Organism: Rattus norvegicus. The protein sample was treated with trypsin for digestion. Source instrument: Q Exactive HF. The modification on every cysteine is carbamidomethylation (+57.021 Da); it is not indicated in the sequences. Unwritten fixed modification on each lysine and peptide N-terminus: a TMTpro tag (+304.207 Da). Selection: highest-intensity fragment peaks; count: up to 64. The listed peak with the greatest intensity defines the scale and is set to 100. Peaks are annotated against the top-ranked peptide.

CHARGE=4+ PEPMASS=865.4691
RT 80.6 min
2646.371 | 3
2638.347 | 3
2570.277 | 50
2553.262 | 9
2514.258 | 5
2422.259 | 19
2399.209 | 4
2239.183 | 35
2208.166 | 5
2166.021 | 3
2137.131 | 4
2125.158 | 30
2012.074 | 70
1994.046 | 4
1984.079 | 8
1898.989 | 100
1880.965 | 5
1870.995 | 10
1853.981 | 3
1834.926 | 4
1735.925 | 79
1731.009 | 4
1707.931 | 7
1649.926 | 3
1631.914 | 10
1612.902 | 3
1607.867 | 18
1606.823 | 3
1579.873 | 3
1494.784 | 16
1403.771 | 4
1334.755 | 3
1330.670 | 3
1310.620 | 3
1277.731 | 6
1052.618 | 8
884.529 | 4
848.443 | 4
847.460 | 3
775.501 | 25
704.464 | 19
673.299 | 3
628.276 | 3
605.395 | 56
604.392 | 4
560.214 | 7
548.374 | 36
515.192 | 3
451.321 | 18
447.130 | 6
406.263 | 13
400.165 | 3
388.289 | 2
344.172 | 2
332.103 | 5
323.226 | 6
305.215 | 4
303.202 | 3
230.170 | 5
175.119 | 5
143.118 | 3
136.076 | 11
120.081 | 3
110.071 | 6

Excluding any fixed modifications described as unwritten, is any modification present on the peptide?
No.

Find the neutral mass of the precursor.
A neutral mass of 3457.847 Da follows from (m/z − 1.00728) × 4.

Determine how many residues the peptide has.
A total of 26 residues.

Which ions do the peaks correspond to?
451.321 y1
548.374 y2
605.395 y3
303.202 y3++
704.464 y4
775.501 y5
406.263 b1
884.529 b5
1052.618 b7
1277.731 b9
1334.755 b10
1494.784 b11
1607.867 b12
1735.925 b13
1898.989 b14
2012.074 b15
2125.158 b16
2514.258 b19
1880.965 b14-H2O
2553.262 b20-H2O
1579.873 a12
1707.931 a13
1870.995 a14
1984.079 a15
332.103 int. CNG
447.130 int. DCNG
136.076 imm Y
305.215 intact tag

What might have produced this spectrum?
TPPQRPAPQGCLQYILDCNGIAVGPK
Confidence: near certain

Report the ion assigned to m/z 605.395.
That peak, m/z 605.395, is y3: the last 3 residues (GPK), charge 1+.

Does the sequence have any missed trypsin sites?
None were missed.

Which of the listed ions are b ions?
b1, b5, b7, b9, b10, b11, b12, b13, b14, b15, b16 and b19.

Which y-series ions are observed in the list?
y1, y2, y3, y4 and y5.